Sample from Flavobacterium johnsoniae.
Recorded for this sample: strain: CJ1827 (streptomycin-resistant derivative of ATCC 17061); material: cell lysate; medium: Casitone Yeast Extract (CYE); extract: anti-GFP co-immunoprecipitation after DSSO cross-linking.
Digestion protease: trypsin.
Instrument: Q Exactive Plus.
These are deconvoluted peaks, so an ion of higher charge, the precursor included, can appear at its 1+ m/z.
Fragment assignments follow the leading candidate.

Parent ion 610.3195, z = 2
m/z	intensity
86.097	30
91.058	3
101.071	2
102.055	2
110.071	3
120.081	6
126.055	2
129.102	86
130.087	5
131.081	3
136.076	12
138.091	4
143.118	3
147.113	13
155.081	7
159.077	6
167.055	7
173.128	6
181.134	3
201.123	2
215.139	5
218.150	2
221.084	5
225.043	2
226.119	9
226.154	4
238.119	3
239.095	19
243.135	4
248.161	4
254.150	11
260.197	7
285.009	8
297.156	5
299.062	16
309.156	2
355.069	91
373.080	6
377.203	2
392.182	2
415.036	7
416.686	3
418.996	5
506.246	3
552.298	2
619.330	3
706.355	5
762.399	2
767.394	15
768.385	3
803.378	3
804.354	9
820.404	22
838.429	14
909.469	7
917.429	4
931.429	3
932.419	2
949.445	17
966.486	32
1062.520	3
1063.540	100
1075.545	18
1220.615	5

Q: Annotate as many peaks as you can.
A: 147.113 y1, 260.197 y2, 552.298 y4, 767.394 y7, 838.429 y8, 909.469 y9, 966.486 y10, 1063.540 y11, 254.150 b2, 130.087 y1-NH3, 129.102 a1, 226.154 a2, 131.081 int. GT-CO, 155.081 int. PG, 159.077 int. GT, 215.139 int. EI-CO, 226.119 int. PGA, 243.135 int. EI, 297.156 int. PGAA, 86.097 imm. L/I, 102.055 imm. E, 136.076 imm. Y

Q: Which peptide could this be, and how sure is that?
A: (+57.02)-VPGAAGGTYEIK (highly likely, 90%)

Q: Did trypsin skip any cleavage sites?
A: Count: 0.

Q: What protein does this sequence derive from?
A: Beta-glucosidase (SAMN05444388_104193, A0A1M5MJ24), residues 105 to 116.